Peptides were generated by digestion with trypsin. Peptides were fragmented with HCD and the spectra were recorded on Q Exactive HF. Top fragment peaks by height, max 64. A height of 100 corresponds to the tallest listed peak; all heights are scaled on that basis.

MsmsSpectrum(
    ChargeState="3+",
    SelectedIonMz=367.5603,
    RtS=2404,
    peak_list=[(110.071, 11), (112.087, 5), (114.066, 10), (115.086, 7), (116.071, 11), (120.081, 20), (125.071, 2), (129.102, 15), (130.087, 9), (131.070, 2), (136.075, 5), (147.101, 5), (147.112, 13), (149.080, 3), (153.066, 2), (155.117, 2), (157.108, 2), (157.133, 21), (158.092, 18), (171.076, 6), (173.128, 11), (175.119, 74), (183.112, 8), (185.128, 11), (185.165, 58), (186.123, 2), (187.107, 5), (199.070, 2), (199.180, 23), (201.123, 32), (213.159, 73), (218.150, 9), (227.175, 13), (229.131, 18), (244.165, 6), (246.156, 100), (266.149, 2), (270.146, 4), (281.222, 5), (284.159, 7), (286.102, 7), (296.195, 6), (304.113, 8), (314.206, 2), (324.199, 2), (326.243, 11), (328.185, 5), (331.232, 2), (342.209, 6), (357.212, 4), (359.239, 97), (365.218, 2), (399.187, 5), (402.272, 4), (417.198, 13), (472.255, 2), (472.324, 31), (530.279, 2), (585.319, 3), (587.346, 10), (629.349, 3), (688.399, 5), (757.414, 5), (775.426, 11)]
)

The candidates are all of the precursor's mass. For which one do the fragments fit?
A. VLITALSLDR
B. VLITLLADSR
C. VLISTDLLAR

C. b and y ions with a match: 4 for A, 4 for B and 10 for C.

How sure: 0.99
Peak assignments: 112.087 is immonium R-NH3, 157.108 is y1-H2O, 157.133 is int. LA-CO, 158.092 is y1-NH3, 173.128 is int. IS-CO, 175.119 is y1, 183.112 is int. IS-H2O, 185.128 is int. LA, 185.165 is a2, 199.180 is int. LI-CO, 201.123 is int. IS, 213.159 is b2, 227.175 is int. LI, 229.131 is y2-NH3, 246.156 is y2, 286.102 is int. STD-H2O, 296.195 is int. LIS-H2O, 304.113 is int. STD, 314.206 is int. LIS, 326.243 is b3, 342.209 is y3-NH3, 359.239 is y3, 417.198 is int. ISTD, 472.324 is y4, 587.346 is y5, 629.349 is b6, 688.399 is y6, 757.414 is y7-H2O, 775.426 is y7